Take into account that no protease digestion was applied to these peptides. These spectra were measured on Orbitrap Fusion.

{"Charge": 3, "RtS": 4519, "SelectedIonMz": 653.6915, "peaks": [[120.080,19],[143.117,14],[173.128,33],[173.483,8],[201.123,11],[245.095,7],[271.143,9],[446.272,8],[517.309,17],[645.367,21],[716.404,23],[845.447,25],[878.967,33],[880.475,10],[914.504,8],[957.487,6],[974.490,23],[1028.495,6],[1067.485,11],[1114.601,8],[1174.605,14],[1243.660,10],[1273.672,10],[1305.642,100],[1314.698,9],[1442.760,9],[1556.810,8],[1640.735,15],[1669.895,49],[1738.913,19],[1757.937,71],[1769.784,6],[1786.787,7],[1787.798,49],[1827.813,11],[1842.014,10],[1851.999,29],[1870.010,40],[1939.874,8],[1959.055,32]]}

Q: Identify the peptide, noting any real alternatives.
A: {"SLPM(+15.99)KLVSLEEAQARSLA": 0.99}

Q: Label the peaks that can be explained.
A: a(2) 173.128, b(2) 201.123, int. PM(+15.99) 245.095, y(4) 446.272, y(5) 517.309, y(6) 645.367, y(7) 716.404, y(8) 845.447, b(16) 2+ 878.967, y(9) 974.490, y(11) 1174.605, b(11) 1243.660, y(12) 1273.672, b(12) 1314.698, b(13) 1442.760, b(15) 1669.895, b(16)-H2O 1738.913, a(17) 1842.014, b(17)-H2O 1851.999, b(17) 1870.010, precursor 1959.055

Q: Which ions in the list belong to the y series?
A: y4, y5, y6, y7, y8, y9, y11 and y12.

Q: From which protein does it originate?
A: Rho GTPase-activating protein 31 (ARHGAP31, Q2M1Z3), residues 242 to 259.